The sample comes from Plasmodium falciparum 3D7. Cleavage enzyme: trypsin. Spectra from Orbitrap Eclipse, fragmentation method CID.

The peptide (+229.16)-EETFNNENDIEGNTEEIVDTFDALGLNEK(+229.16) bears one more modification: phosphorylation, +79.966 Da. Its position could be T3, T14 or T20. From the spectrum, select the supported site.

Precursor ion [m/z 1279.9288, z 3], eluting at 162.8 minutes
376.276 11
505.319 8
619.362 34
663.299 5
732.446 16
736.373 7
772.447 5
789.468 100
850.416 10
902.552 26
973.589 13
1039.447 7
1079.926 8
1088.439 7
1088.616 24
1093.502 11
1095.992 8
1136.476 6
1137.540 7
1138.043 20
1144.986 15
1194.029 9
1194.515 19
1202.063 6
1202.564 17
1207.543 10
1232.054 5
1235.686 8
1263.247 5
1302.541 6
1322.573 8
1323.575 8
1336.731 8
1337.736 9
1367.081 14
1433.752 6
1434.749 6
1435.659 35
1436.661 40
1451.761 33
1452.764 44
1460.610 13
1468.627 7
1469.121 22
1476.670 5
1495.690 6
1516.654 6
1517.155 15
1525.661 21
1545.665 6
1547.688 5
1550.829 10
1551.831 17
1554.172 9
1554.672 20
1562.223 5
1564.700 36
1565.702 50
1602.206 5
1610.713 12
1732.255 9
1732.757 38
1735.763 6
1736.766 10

Site assignment: T14 ((+229.16)-EETFNNENDIEGNT(+79.97)EEIVDTFDALGLNEK(+229.16)). When tested against y10+ at 1336.731, y11+ at 1451.761 and y12+ at 1550.829, the placement at T14 holds and the placement at T20 does not. T14 fits b7+ at 1093.502, b10+ at 1435.659 and b11+ at 1564.700; the alternative, T3, fails to.

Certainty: secure
What each peak is:
ion	m/z
y1+	376.28
y2+	505.32
y3+	619.36
y4+	732.45
b4+	736.37
y5-NH3+	772.45
y5+	789.47
b5+	850.42
y6+	902.55
y7+	973.59
y8+	1088.62
b7+	1093.50
y18++	1137.54
y19++	1202.06
b8+	1207.54
y9+	1235.69
b9+	1322.57
b9+ iso1	1323.58
y10+	1336.73
y10+ iso1	1337.74
y11-H2O+	1433.75
y11-H2O+ iso1	1434.75
b10+	1435.66
b10+ iso1	1436.66
y11+	1451.76
y11+ iso1	1452.76
y12+	1550.83
y12+ iso1	1551.83
b11+	1564.70
b11+ iso1	1565.70
b13+	1735.76
b13+ iso1	1736.77